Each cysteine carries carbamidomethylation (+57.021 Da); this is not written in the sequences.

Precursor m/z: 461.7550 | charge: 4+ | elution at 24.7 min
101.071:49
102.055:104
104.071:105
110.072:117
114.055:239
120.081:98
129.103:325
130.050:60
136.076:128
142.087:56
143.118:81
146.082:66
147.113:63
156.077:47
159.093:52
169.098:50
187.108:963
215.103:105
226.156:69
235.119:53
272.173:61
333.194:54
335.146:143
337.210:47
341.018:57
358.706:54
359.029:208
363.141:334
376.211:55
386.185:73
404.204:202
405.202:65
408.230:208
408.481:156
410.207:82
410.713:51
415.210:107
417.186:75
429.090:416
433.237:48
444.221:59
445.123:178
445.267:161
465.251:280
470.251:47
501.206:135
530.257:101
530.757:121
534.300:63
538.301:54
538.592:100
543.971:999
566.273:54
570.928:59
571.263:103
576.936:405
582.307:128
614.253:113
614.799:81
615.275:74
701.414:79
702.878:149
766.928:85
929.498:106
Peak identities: 101.07: immonium Q, 102.06: immonium E, 110.07: immonium H, 130.05: y1-18, 187.11: a2, 215.10: b2, 405.20: y3, 408.23: y14(4+), 408.48: y14(4+) iso1, 465.25: y8(2+), 543.97: y14(3+), 582.31: y10(2+), 701.41: int(PKLQPH), 702.88: y12(2+), 766.93: y13(2+), 929.50: y8
Proposed peptide: DVPKLQPHPGLEKKEE - 90%
Modified residues: none
Formula: C82H134N22O26
Mass error: +3.8 ppm
Intensity explained: 40%
Cleavages seen: 6 of 15
Species: Homo sapiens
Residues whose order the peaks leave open: D1-V2, L5-Q6, P7-H8, P9-K13, K14-E16

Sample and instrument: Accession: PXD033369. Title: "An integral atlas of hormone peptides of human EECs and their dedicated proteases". Sample from Homo sapiens. Sample conditions: genotype: wild type. These peptides were analyzed without prior protease digestion. The measurements were made on Orbitrap Exploris 480.